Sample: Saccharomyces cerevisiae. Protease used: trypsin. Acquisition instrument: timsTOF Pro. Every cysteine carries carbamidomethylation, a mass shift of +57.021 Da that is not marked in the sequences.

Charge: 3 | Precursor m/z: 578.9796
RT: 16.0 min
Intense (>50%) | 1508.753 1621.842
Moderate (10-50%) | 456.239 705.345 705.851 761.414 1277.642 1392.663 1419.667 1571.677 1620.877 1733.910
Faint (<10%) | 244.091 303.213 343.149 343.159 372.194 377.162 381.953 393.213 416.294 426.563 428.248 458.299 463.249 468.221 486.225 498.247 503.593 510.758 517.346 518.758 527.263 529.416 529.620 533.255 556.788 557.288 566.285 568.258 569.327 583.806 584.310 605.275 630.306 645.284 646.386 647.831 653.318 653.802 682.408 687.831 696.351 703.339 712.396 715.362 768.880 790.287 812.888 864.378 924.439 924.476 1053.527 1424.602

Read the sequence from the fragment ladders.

The neutral mass of the precursor (m/z 578.9796, 3+) is 1733.917 Da.

Series: y; read from: C-terminus; start: water plus a proton (19.018):
y2 303.213: +284.195 = tentatively K + R, order unknown
y3 416.294: +113.081 = L/I
y4 517.346: +101.052 = T
y5 646.386: +129.040 = E
y6 761.414: +115.028 = D
y7 924.476: +163.062 = Y
y8 1053.527: +129.051 = E
y(n) 1508.753: +455.226 = a gap, left open
y(n) 1621.842: +113.089 = L/I
Remainder from the last y ion to MH+: 113.08 = L/I

b series from the N-terminal end, starting value H+ (1.007):
b(n) 569.327: +568.320 = a gap, left open
b(n) 682.408: +113.081 = L/I

Joining the ladders at b 569.327 and y 1508.753: 342.15 = a gap, left open

These singly charged ions give only part of the sequence: LL[342.15]LEYDETL[284.195]. Any L could be I.

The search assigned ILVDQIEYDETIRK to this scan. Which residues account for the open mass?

VDQ accounts for the 342.15 gap (calc. 342.154).
RK accounts for the 284.195 gap (calc. 284.196).
Calculated mass 1733.920 Da; observed 1733.917 Da.

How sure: confident
Peak identities: 244.091 -> internal DQ, 303.213 -> y2+, 343.159 -> internal VDQ, 416.294 -> y3+, 503.593 -> y12+++, 517.346 -> y4+, 518.758 -> y8-NH3++, 527.263 -> y8++, 569.327 -> b5+, 583.806 -> y9++, 646.386 -> y5+, 647.831 -> y10++, 682.408 -> b6+, 696.351 -> y11-H2O++, 705.345 -> y11++, 705.851 -> y11++ M+1, 761.414 -> y6+, 924.476 -> y7+, 1053.527 -> y8+, 1277.642 -> y10-NH3+, 1392.663 -> y11-NH3+, 1508.753 -> y12+, 1621.842 -> y13+